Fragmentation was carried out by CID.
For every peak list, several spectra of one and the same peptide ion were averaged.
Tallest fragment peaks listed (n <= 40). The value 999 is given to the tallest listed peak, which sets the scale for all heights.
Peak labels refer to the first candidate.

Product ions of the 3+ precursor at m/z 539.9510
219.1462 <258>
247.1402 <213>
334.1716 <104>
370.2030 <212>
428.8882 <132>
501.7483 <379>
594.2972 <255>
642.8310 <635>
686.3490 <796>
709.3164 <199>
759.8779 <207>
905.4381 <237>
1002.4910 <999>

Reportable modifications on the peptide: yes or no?
Modifications to report: none.

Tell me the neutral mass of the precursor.
Using (m/z − 1.00728) × 3, the mass is 1616.831 Da.

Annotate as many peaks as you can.
  594.2972 y5
  709.3164 y6
  905.4381 y8
  1002.4910 y9
  501.7483 y9^2
  642.8310 y12^2
  428.8882 y12^3
  686.3490 y13^2
  759.8779 y14^2
  247.1402 b2
  334.1716 b3
  219.1462 a2
  370.2030 SPGK internal

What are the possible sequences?
VFSPGKPPVDYQGAR - 99%